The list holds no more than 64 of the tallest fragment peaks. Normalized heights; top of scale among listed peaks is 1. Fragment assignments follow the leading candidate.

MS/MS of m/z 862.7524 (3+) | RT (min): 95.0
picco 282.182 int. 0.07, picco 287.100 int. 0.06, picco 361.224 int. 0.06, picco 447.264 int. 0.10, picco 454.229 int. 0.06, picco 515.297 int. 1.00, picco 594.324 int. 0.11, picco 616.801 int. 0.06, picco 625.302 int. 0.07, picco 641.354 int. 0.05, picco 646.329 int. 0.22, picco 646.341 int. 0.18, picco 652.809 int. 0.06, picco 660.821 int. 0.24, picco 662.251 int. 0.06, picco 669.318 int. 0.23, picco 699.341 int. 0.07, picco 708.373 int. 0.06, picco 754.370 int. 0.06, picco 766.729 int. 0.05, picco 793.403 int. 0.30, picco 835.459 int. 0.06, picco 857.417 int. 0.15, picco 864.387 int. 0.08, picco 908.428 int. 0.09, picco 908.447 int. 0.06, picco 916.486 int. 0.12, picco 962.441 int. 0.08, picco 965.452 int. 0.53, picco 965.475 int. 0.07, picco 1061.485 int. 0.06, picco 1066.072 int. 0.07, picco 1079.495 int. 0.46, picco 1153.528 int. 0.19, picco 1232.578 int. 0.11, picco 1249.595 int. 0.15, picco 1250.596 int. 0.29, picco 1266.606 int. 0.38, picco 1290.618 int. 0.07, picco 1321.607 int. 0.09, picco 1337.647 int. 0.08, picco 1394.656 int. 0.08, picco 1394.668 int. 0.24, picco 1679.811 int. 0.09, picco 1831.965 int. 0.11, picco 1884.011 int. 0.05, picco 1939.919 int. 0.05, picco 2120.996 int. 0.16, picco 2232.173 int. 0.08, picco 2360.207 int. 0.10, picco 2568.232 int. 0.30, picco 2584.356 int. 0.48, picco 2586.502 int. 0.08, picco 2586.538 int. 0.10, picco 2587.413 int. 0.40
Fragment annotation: 361.22 -> y3, 515.30 -> y5, 646.33 -> y6, 793.40 -> y7, 908.43 -> y8, 965.45 -> y9, 1079.50 -> y10, 1249.60 -> y12, 625.30 -> y12++, 660.82 -> y13++, 447.26 -> b4, 594.32 -> b5, 708.37 -> b6, 1153.53 -> b10, 1266.61 -> b11, 1337.65 -> b12, 1394.66 -> b13, 1061.49 -> y10-H2O, 1232.58 -> y12-NH3, 616.80 -> y12-NH3++, 282.18 -> b3-H2O, 287.10 -> int. NGD
Candidate: VSLFFNDSDQLAGLNGDFMPGVSR
How sure: very strong
Modified residues: none | Bond coverage: 14 of 23 | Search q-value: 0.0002 | Precursor neutral mass: 2585.235 Da | Order not fixed by the main ion series: V1-F4, D7-Q10, P20-G21, V22-R24

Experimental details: Proteins extracted in SDT buffer at 95°C, FASP digestion with trypsin, peptides extracted with formic acid/acetonitrile into PEG-preloaded vials; nanoLC (RSLC, 2-column, 108 min) DDA on timsTOF HT. The proteins had been digested by trypsin. Instrument of acquisition: timsTOF HT.